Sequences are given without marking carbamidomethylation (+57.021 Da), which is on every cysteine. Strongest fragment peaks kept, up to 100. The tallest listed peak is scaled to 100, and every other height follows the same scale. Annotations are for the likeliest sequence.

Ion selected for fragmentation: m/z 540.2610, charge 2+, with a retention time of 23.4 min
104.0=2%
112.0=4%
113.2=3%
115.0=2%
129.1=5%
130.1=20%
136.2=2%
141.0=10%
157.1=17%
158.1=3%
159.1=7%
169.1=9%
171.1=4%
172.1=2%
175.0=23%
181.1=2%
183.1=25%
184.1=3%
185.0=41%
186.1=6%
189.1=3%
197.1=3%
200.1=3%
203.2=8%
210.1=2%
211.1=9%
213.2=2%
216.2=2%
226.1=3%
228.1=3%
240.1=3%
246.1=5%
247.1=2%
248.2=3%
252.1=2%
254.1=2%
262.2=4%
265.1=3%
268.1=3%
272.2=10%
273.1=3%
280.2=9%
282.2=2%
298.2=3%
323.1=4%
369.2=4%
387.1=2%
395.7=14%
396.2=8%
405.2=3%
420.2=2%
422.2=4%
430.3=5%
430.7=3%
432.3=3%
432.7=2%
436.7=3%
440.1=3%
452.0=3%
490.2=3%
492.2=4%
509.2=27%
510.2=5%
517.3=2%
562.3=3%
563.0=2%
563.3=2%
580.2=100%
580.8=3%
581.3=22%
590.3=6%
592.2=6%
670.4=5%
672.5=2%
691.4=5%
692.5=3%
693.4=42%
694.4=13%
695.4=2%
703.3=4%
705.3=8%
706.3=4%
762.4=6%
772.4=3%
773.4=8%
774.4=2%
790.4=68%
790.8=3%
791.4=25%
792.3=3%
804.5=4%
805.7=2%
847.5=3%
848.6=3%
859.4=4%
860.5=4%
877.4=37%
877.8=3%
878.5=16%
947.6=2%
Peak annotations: 422.2 y3 +CSR | 509.2 y4 +S | 580.2 y5 +A | 693.4 y6 +I | 790.4 y7 +P | 395.7 y7^2 | 877.4 y8 +S | 203.2 b2 +TT | 387.1 b4 +SP | 157.1 y1-H2O | 492.2 y4-NH3 | 562.3 y5-H2O | 772.4 y7-H2O | 859.4 y8-H2O | 185.0 b2-H2O | 272.2 b3-H2O | 369.2 b4-H2O | 175.0 y1 or a2 | 510.2 y4 iso1 | 694.4 y6 iso1
ID: TTSPIASCSR
Reliability: confident, 99%
PTMs: only the fixed ones
Elemental formula: C42H74N14O17S
Theoretical neutral mass: 1078.5077 Da
Precursor mass error: -0.2 ppm
Intensity explained: 53%
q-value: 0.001
Order not shown by the fragments: C8-R10

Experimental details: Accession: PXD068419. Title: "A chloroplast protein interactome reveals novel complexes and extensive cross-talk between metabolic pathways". The sample under study is from Chlamydomonas reinhardtii. Peptides were generated by digestion with trypsin. Data were collected on Orbitrap Fusion Lumos. Expect fragment mass errors of up to 0.5 m/z.